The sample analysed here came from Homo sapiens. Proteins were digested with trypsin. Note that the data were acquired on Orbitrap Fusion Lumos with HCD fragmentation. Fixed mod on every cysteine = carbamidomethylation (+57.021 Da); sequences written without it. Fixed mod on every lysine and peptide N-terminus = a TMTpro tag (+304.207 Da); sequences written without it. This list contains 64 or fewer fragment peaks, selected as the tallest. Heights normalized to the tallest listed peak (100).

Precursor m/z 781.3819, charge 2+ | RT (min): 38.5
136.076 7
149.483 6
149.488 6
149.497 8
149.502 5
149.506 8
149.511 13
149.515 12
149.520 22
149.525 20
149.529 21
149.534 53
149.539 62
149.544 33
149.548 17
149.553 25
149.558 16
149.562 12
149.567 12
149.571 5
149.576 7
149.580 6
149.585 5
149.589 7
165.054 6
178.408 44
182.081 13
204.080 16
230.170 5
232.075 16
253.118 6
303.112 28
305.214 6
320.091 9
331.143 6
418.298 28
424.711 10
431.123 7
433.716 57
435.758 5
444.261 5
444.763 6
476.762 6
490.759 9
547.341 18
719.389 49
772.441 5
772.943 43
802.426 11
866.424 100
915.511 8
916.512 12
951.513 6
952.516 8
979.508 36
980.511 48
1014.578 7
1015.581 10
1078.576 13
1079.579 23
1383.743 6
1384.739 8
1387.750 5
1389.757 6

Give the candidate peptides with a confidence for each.
1) IEGDM(+15.99)IVCAAY, 0.99

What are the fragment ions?
136.08 -> immonium Y, 182.08 -> y1, 253.12 -> y2, 303.11 -> internal CAA, 305.21 -> cleaved tag, 320.09 -> internal GDM(+15.99), 331.14 -> internal VCA, 418.30 -> b1, 547.34 -> b2, 719.39 -> b4, 802.43 -> b5-CH4SO, 866.42 -> b5, 915.51 -> b6-CH4SO, 951.51 -> a6, 979.51 -> b6, 1014.58 -> b7-CH4SO, 1078.58 -> b7